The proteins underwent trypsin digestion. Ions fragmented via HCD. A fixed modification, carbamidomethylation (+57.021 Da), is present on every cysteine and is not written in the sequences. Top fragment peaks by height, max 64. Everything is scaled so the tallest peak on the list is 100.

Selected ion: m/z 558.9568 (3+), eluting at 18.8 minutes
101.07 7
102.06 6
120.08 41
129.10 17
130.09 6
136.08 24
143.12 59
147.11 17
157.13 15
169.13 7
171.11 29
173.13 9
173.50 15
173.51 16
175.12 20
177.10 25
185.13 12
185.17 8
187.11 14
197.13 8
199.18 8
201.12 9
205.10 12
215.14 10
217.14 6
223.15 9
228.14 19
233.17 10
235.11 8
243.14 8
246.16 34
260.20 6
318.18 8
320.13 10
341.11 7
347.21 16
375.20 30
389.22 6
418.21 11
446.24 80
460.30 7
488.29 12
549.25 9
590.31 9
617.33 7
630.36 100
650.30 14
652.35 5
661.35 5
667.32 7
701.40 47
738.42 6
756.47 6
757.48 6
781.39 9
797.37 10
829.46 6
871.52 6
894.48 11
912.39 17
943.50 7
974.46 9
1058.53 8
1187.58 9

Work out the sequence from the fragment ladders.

The precursor m/z of 558.9568 at charge 3+ translates to a neutral mass of 1673.849 Da.

y series, reading in from the C-terminus, initial value water plus a proton (19.018):
y1 175.12: +156.10 = R
y2 246.16: +71.04 = A
y4 446.24: +200.08 = a gap, perhaps A + E
y6 630.36: +184.12 = a gap, perhaps A + L/I
y7 701.40: +71.04 = A
y8 829.46: +128.06 = Q
y9 943.50: +114.04 = N
y10 1058.53: +115.03 = D
y11 1187.58: +129.05 = E
The whole peptide (MH+) lies 487.28 above the last y ion, matching a stretch of undetermined residues

The b-ion series, read from the N-terminus, with a start of 1.007 (one proton):
b2 171.11: +170.10 = a gap, perhaps A + V, or G + L/I
b3 228.14: +57.03 = G
b4 375.20: +147.06 = F
b5 488.29: +113.09 = L/I
b6 617.33: +129.04 = E
b 974.46: +357.13 = a stretch of undetermined residues

That gives [170.10]GFLEDNQA[184.12][200.08]AR; these steps do not settle the rest. Each L may be isoleucine.

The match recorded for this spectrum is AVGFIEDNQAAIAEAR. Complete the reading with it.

Gap 170.10 -> AV (170.106)
Gap 184.12 -> AI (184.121)
Gap 200.08 -> AE (200.080)
Total: 1673.837 Da calculated, 1673.849 Da from the precursor.

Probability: 99%
Annotated peaks: 175.12 is y1, 246.16 is y2, 446.24 is y4, 630.36 is y6, 701.40 is y7, 829.46 is y8, 943.50 is y9, 1058.53 is y10, 1187.58 is y11, 171.11 is b2, 228.14 is b3, 375.20 is b4, 488.29 is b5, 617.33 is b6, 974.46 is b9, 143.12 is a2, 347.21 is a4, 460.30 is a5, 157.13 is internal-AI-28, 177.10 is internal-GF-28, 185.13 is internal-AI, 205.10 is internal-GF, 215.14 is internal-IE-28, 243.14 is internal-IE, 318.18 is internal-GFI, 101.07 is imm(Q), 102.06 is imm(E), 120.08 is imm(F)